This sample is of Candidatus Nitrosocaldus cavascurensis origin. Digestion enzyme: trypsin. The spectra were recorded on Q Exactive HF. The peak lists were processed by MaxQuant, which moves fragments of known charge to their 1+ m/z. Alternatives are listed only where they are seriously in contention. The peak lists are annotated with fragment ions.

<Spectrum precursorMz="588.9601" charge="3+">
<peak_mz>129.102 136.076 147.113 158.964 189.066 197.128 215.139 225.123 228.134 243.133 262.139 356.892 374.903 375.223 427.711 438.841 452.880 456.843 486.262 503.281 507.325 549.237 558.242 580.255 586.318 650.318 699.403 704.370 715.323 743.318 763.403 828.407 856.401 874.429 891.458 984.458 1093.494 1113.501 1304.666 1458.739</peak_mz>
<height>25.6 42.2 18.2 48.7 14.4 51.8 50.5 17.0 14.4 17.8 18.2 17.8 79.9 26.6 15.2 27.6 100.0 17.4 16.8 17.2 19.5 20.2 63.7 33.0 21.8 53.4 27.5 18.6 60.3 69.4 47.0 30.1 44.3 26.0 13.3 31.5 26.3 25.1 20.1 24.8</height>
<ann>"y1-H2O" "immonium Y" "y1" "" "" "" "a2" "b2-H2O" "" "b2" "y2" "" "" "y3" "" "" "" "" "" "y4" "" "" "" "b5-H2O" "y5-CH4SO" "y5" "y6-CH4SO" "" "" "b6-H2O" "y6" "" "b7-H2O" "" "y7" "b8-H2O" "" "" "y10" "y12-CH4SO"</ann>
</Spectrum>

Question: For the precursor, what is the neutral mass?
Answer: Neutral mass: 1763.858 Da; formula: (m/z − 1.00728) × 3.

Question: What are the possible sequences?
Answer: ELAM(+15.99)HYLQLM(+15.99)QLDK
Match confidence: 99%

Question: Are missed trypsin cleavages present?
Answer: Missed sites: 0.